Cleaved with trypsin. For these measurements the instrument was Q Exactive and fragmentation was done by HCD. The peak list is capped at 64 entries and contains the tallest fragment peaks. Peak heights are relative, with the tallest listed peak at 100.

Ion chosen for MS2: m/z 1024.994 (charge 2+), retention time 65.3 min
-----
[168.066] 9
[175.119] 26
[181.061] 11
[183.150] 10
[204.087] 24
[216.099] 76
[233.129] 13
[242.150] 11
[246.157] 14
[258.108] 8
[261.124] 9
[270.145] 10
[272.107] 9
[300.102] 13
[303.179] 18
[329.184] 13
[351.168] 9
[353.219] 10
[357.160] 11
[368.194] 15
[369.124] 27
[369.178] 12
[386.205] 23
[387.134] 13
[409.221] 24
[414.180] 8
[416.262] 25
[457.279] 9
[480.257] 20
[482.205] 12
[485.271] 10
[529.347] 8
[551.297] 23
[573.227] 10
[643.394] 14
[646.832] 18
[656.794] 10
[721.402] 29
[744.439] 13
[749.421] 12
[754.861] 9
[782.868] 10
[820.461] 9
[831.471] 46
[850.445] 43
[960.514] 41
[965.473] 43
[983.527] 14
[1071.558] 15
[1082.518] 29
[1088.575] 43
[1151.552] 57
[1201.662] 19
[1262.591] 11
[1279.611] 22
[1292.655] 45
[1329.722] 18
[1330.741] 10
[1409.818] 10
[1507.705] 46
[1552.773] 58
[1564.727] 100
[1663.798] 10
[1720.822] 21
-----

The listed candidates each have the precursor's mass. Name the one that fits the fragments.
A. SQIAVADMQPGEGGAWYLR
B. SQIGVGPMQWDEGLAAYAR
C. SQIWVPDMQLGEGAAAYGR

It is B, SQIGVGPMQWDEGLAAYAR. For the b and y ions, the match counts are 4 for A, 19 for B and 4 for C.

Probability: 99%
Fragment assignments: 1564.727: y14 | 216.099: b2 | 1151.552: y10 | 1507.705: y13 | 965.473: y9 | 850.445: y8 | 721.402: y7 | 175.119: y1 | 409.221: y3 | 386.205: b4 | 551.297: y5 | 1279.611: y11 | 1720.822: y16 | 480.257: y4 | 368.194: b4-H2O | 246.157: y2 | 329.184: b3 | 369.178: b4-NH3 | 242.150: internal QI | 1262.591: y11-NH3 | 357.160: internal PMQ | 1663.798: y15 | 782.868: y14²⁺ | 485.271: b5 | 457.279: a5 | 414.180: internal GPMQ